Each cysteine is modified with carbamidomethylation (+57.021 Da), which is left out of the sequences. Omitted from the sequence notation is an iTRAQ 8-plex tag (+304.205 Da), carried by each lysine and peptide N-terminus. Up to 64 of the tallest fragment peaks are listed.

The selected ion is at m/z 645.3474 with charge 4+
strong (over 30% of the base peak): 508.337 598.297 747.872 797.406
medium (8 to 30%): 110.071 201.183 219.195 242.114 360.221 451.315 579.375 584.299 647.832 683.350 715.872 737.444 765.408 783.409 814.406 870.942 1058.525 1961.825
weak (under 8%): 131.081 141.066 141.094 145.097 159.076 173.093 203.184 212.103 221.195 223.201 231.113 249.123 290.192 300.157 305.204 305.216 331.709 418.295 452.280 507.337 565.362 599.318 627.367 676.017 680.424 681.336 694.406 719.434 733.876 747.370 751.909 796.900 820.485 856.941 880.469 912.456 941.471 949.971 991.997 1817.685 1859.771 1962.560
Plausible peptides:
- FM[Oxidation]SQPFHVAEVFTGTAGK (confident)
Elemental formula: C104[13C]14H180N28[15N]2O32S
Precursor error: +3.6 ppm
Share of listed intensity explained: 75%
Backbone bonds with an ion: 15 of 17
Measured neutral mass: 2577.360 Da
Stretches of unproven order: S3-Q4, P5-F6
Explained peaks:
immonium H	110.071
internal-TG-CO	131.081
internal-TG-H2O	141.066
internal-TA-CO	145.097
internal-TG	159.076
internal-TA	173.093
internal-FT-H2O	231.113
internal-FT	249.123
y3^2	290.192
internal-VAE	300.157
intact tag	305.216
y4-H2O^2	331.709
y5-H2O^2	360.221
y1	451.315
b1	452.280
y2	508.337
y3	579.375
b7^2	598.297
b2	599.318
b8^2	647.832
y4	680.424
internal-PFHVAE	681.336
b9^2	683.350
y5-H2O	719.434
y5	737.444
b10^2	747.872
y12-H2O^2	751.909
b11^2	797.406
b4	814.406
y6-H2O	820.485
b12^2	870.942
b13-H2O^2	912.456
b14-NH3^2	941.471
b14^2	949.971
b15-NH3^2	991.997
b6	1058.525

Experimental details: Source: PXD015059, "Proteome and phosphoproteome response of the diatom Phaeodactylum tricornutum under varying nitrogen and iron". Species sampled: Phaeodactylum tricornutum. Sample details: material: cells; fraction: fraction 1. Spectra were acquired on LTQ Orbitrap Velos.